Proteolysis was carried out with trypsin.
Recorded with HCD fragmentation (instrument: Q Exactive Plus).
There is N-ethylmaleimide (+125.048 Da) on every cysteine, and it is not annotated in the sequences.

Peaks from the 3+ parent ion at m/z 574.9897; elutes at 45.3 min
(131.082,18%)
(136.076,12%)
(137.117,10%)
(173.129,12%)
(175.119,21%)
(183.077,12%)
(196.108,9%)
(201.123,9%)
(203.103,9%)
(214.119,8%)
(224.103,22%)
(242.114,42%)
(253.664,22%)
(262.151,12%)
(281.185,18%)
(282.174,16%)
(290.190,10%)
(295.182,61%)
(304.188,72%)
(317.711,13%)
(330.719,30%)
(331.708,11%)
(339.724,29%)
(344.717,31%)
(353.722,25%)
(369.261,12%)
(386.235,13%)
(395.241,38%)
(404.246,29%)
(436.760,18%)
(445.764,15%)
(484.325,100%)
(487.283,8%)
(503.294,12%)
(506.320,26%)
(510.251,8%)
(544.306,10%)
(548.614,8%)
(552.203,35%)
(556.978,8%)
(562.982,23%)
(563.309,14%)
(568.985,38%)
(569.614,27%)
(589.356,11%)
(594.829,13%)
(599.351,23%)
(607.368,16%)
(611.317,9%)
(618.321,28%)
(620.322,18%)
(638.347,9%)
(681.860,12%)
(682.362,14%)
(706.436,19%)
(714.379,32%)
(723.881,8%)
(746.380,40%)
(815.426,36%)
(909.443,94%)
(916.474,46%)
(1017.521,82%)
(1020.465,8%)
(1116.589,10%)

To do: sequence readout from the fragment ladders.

Converting the precursor at m/z 574.9897 (3+) to neutral mass gives 1721.947 Da.

y ions: C-terminus first, starting mass water plus a proton (19.018):
y1 175.119: +156.101 = R
y(n) 484.325: +309.206 = residues not identified by this step
y(n) 599.351: +115.026 = D
y(n) 714.379: +115.028 = D
y(n) 815.426: +101.047 = T
y(n) 916.474: +101.048 = T
y(n) 1017.521: +101.047 = T
y(n) 1116.589: +99.068 = V
Subtracting the last y ion from MH+: 606.37 = residues not identified by this step

b series, N-terminal residue first, counted from a proton (1.007):
b(n) 369.261: +368.254 = residues not identified by this step
b(n) 506.320: +137.059 = H
b(n) 607.368: +101.048 = T
b(n) 706.436: +99.068 = V

Together the steps give <gap 368.254>HTVTTTDD<gap 309.206>R, with each open stretch written as its mass.

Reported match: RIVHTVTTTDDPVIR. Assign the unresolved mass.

368.254: RIV, 368.254 by calculation
309.206: PVI, 309.205 by calculation
Its calculated mass is 1721.942 Da, and the precursor gives 1721.947.

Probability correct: 0.99
Fragment matches: y1 (175.119), y4 (484.325), y5 (599.351), y6 (714.379), y7 (815.426), y8 (916.474), y9 (1017.521), y10 (1116.589), b3 (369.261), b4 (506.320), b4++ (253.664), b5 (607.368), b5++ (304.188), b6 (706.436), b6++ (353.722), b7++ (404.246), b11++ (620.322), b5-H2O (589.356), b5-H2O++ (295.182), b6-H2O++ (344.717), b7-H2O++ (395.241), b8-H2O++ (445.764), b11-H2O++ (611.317), precursor-H2O+++ (568.985), internal-TV-CO (173.129), internal-TV (201.123), internal-TT (203.103)